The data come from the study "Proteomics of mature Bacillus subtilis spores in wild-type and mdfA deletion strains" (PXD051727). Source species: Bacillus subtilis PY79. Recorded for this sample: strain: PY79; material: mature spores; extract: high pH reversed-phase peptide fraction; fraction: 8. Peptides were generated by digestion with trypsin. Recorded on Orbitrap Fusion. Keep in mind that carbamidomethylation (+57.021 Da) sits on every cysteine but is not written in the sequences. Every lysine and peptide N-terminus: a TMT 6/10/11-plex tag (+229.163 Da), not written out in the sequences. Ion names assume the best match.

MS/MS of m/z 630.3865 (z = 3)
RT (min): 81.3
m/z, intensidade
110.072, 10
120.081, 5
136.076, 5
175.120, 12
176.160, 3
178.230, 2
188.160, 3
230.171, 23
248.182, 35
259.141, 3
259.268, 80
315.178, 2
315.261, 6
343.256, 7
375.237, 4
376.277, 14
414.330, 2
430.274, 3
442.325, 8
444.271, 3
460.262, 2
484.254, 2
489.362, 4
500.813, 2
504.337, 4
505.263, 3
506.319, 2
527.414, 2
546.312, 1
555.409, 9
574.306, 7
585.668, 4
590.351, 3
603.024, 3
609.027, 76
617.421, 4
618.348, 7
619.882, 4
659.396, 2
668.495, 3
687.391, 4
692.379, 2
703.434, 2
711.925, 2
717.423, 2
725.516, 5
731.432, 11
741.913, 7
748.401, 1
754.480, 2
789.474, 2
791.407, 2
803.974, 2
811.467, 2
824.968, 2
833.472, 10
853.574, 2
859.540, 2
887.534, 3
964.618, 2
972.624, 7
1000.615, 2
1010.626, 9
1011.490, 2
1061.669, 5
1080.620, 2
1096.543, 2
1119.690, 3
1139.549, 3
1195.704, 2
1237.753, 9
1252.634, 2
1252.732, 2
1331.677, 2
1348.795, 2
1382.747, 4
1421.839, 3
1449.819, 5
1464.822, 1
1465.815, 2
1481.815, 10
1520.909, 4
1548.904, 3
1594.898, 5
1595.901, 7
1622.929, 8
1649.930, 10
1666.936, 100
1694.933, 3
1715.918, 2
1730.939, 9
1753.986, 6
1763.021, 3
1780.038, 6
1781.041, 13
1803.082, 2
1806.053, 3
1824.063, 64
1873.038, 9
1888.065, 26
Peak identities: y1 +K = 376.277; y2 +Q = 504.337; y3 +L = 617.421; y4 +H = 754.480; y6 +PL = 964.618; y7 +P = 1061.669; b2 +GW[Dioxidation] = 505.263; b3 +L = 618.348; b4 +I = 731.432; a3 = 590.351; a4 = 703.434; Imm-H = 110.072; tag ion = 230.171
Possible identities:
  GW[Dioxidation]LIPPPLHLQK (40%)